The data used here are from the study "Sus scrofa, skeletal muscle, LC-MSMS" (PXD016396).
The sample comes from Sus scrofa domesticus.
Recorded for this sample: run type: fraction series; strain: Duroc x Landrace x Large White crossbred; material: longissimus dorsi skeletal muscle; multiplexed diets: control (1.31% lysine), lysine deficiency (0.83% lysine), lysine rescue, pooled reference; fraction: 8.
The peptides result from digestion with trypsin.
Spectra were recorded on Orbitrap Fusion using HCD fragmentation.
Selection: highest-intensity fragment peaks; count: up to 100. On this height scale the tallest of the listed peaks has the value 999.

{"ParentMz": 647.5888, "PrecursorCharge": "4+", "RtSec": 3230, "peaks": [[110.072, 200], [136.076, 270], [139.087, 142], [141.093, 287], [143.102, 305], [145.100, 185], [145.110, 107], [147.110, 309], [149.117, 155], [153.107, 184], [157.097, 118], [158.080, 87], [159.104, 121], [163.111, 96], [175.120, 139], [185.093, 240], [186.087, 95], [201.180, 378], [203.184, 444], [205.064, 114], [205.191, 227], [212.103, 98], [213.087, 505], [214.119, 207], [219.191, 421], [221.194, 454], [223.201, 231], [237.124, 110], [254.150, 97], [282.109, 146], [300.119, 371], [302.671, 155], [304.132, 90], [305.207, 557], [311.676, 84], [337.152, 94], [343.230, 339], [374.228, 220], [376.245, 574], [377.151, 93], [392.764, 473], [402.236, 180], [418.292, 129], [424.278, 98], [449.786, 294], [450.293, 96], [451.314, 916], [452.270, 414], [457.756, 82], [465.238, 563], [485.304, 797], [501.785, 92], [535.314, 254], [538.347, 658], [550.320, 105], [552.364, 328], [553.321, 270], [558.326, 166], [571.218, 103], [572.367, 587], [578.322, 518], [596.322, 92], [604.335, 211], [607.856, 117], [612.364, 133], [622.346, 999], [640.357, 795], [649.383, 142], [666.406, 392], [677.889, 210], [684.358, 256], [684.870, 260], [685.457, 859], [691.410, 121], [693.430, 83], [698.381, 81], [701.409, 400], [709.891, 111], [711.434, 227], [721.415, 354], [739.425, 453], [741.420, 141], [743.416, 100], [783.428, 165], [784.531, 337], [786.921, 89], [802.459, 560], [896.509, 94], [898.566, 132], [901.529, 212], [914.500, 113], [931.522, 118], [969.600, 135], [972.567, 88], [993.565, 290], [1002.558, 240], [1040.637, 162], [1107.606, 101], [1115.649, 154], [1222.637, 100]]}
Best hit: [iTRAQ8plex]-FTSVPDSMGM[Oxidation]VLAQHNTK[iTRAQ8plex] (confidence 0.80); or [iTRAQ8plex]-FTSVPDSM[Oxidation]GMVLAQHNTK[iTRAQ8plex] (confidence 0.20)
Precursor neutral mass: 2586.326 Da
Labelled peaks (top candidate): 110.072 -> H immonium; 282.109 -> internal-PDS-H2O; 300.119 -> internal-PDS; 304.132 -> internal-GM[Oxidation]V; 402.236 -> y4++; 451.314 -> y1+; 457.756 -> y5-NH3++; 501.785 -> y6++; 535.314 -> b2-H2O+; 552.364 -> y2+; 553.321 -> b2+; 558.326 -> y7++; 607.856 -> y8++; 612.364 -> a3+; 622.346 -> b3-H2O+; 640.357 -> b3+; 649.383 -> y3-NH3+; 666.406 -> y3+; 677.889 -> y10-CH4SO++; 709.891 -> y10++; 711.434 -> a4+; 721.415 -> b4-H2O+; 739.425 -> b4+; 914.500 -> y5-NH3+; 931.522 -> y5+; 1002.558 -> y6+; 1115.649 -> y7+